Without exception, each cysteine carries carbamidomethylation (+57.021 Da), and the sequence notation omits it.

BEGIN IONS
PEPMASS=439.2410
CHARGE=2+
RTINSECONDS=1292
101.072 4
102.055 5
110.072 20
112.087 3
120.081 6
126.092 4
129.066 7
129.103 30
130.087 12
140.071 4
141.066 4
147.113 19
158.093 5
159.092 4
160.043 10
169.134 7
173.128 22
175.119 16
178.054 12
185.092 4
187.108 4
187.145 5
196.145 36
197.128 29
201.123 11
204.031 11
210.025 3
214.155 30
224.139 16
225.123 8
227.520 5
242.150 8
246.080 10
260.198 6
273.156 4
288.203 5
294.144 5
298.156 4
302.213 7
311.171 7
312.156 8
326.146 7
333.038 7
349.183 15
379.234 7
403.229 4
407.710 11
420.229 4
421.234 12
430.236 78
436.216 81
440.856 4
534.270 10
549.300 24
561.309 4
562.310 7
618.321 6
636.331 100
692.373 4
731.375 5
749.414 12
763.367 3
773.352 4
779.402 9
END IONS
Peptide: QLSLSSSR
Conf.: 0.99
Runners-up: none in contention
Mods: none; Elemental formula: C35H64N12O14; Monoisotopic mass: 876.4665 Da; Precursor error: +1.1 ppm; Matched intensity: 54%; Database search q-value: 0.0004; Organism: Homo sapiens; Residues the ladder does not order: none
Identified fragments: y1+ at 175.119, y3+ at 349.183, y4+ at 436.216, y5+ at 549.300, y6+ at 636.331, y7+ at 749.414, b2+ at 242.150, y1-NH3+ at 158.093, y6-H2O+ at 618.321, b2-H2O+ at 224.139, b2-NH3+ at 225.123, b3-H2O+ at 311.171, b3-NH3+ at 312.156, a1+ at 101.072, a2+ at 214.155, precursor-H2O++ at 430.236, int(LS-CO) at 173.128, int(LS) at 201.123, imm R-NH3 at 112.087

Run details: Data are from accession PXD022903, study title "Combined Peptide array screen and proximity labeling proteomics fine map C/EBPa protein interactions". Species: Homo sapiens. Sample conditions: strain: NB4; material: cells; genotype: BirA* ligase only (control); extract: neutravidin pulldown of biotinylated proteins; method: BioID, label-free DDA, Q Exactive HF-X. Proteins were proteolysed with trypsin. Precursors were fragmented using HCD.